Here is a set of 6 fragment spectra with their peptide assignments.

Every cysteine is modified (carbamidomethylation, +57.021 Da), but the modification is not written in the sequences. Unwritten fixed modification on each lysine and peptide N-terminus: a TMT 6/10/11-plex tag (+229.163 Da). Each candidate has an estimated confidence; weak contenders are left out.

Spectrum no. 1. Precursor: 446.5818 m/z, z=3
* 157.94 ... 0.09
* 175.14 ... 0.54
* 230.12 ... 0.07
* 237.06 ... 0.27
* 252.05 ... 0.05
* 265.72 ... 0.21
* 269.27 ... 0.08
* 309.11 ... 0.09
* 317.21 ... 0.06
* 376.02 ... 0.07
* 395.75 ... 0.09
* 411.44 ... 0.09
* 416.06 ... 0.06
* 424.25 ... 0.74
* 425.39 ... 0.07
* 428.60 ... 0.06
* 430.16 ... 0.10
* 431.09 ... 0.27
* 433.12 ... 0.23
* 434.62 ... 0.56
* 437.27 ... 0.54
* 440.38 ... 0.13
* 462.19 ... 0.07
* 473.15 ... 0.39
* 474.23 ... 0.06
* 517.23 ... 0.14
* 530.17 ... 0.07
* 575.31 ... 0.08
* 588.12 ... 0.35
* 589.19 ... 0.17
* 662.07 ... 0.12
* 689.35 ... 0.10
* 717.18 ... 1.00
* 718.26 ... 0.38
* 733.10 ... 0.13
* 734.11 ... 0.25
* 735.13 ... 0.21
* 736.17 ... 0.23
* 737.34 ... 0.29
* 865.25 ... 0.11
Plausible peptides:
  STESSSGPK - 90%
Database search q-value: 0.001 | Taxon: Mus musculus
Fragment matches:
y2: 473.15
y3^2+: 265.72
b1: 317.21
b7: 865.25
b7^2+: 433.12
b6-18^2+: 395.75
b7-18^2+: 424.25
y2 M+1: 474.23

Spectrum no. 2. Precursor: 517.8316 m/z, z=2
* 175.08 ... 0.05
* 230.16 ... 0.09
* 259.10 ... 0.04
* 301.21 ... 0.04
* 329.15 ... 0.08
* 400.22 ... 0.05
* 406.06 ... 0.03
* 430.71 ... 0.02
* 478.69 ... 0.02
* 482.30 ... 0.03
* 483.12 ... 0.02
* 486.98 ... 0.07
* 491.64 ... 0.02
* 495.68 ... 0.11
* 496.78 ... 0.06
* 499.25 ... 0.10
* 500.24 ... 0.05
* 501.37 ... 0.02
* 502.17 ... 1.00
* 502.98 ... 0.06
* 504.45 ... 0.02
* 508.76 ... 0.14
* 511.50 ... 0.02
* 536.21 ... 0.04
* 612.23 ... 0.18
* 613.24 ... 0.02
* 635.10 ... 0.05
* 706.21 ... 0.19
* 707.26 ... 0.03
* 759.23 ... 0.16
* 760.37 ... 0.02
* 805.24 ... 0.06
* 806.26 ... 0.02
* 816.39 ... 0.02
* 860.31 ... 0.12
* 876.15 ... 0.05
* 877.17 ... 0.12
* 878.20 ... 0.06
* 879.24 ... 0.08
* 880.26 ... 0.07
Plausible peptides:
  VAVLFTR - 99%
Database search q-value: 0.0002
Fragment matches:
y1: 175.08
y4: 536.21
y6: 706.21
b1: 329.15
b2: 400.22
b3: 499.25
b4: 612.23
b5: 759.23
b6: 860.31
y2-17: 259.10
y3-17: 406.06
a1: 301.21
prec-18^2+: 508.76
b4 M+1: 613.24
y6 M+1: 707.26
b5 M+1: 760.37

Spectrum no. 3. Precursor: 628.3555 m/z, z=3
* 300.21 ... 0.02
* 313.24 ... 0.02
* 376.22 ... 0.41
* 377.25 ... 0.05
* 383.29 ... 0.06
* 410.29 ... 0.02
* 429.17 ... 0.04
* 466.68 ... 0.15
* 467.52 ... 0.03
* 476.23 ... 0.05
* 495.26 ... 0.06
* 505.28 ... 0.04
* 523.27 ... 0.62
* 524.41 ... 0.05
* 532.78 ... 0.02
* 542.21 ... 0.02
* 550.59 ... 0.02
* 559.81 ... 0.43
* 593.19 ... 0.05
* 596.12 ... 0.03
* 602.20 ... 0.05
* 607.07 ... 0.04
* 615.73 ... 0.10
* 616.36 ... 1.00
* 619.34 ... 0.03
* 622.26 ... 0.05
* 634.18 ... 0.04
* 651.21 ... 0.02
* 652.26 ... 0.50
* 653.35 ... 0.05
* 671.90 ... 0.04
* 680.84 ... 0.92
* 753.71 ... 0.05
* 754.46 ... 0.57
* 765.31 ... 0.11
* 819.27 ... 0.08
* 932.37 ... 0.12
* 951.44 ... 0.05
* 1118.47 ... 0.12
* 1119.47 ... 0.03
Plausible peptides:
  TSGSSGLLGEIEFK - 90%
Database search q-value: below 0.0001 | Taxon: Mus musculus
Fragment matches:
y1: 376.22
y2: 523.27
y3: 652.26
y4: 765.31
y4^2+: 383.29
y6: 951.44
y6^2+: 476.23
y7^2+: 532.78
b7: 819.27
b7^2+: 410.29
b8: 932.37
b8^2+: 466.68
b9^2+: 495.26
b10: 1118.47
b10^2+: 559.81
b11^2+: 616.36
b12^2+: 680.84
b13^2+: 754.46
y2-18: 505.28
y3-18: 634.18
b12-18^2+: 671.90
y1 M+1: 377.25
y2 M+1: 524.41
y3 M+1: 653.35
b10 M+1: 1119.47

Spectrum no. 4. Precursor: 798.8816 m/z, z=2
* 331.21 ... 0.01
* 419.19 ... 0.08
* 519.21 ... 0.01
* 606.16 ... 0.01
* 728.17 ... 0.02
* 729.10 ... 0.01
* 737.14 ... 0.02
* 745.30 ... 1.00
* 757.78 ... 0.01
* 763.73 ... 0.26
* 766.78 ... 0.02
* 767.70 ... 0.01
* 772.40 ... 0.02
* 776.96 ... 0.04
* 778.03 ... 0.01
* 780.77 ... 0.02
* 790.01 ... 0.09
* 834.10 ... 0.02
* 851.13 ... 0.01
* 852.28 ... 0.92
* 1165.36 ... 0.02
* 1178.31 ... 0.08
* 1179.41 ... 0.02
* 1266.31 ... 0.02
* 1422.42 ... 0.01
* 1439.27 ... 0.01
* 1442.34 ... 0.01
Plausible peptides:
  TTSSMDPNDMLR - 99%
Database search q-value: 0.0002 | Taxon: Mus musculus
Fragment matches:
y3: 419.19
y6: 745.30
y11: 1266.31
b4: 606.16
b5: 737.14
b6: 852.28
b9: 1178.31
b11: 1422.42
y6-17: 728.17
prec-18^2+: 790.01
b9 M+1: 1179.41

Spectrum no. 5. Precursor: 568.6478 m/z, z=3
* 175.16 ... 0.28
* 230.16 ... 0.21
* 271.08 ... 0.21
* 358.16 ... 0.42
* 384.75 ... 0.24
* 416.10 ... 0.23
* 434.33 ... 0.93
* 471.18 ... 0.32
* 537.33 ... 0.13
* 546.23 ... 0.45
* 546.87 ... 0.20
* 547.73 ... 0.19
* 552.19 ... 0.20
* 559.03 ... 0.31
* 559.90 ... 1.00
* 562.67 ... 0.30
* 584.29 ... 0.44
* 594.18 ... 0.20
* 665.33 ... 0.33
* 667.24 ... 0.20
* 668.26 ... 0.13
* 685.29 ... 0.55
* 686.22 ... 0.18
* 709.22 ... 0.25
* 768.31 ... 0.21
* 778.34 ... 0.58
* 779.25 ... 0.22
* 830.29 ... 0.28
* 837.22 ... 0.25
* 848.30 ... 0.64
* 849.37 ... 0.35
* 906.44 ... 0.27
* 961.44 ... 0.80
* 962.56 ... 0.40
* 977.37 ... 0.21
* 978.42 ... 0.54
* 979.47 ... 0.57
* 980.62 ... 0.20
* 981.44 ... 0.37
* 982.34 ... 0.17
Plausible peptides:
  VTPVAAVQDGFTNR - 90%
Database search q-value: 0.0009 | Taxon: Mus musculus
Fragment matches:
y1: 175.16
y4: 537.33
y5: 594.18
y6: 709.22
y7: 837.22
b6: 768.31
b6^2+: 384.75
b7^2+: 434.33
b10^2+: 584.29
y2-18: 271.08
b9-18^2+: 546.87
prec-18^3+: 562.67

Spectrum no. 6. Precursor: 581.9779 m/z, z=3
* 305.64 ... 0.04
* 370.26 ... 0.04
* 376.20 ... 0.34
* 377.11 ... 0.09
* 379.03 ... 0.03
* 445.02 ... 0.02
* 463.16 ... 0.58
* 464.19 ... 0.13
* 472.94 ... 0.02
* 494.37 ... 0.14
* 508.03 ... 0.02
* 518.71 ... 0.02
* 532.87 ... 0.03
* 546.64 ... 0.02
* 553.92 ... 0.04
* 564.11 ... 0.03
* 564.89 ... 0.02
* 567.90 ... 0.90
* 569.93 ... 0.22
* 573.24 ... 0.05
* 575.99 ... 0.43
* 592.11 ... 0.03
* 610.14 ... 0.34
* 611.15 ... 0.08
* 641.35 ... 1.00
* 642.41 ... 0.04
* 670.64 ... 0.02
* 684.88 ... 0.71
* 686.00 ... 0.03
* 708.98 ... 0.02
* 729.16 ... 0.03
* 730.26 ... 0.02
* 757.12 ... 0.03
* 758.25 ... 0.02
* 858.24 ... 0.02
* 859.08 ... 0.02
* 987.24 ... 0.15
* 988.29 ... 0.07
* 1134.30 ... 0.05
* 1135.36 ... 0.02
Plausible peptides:
  VDEGVEEFFSK - 99%
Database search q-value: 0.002 | Taxon: Mus musculus
Fragment matches:
y1: 376.20
y2: 463.16
y3: 610.14
y3^2+: 305.64
y4: 757.12
y4^2+: 379.03
b3: 573.24
b5: 729.16
b6: 858.24
b7: 987.24
b7^2+: 494.37
b8: 1134.30
b8^2+: 567.90
b9^2+: 641.35
b10^2+: 684.88
y3-18: 592.11
prec-18^3+: 575.99
y1 M+1: 377.11
y2 M+1: 464.19
y3 M+1: 611.15
b7 M+1: 988.29
b8 M+1: 1135.36

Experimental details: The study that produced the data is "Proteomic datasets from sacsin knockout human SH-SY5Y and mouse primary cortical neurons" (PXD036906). This one is from Mus musculus. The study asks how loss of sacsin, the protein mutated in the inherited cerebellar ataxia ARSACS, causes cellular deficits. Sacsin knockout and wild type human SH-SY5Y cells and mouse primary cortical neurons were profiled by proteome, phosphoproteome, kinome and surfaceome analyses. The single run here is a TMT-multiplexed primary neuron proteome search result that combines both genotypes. The sample was digested using trypsin. Fragment ions were generated by CID. Fragment masses are of low resolution, good to about 0.5 m/z.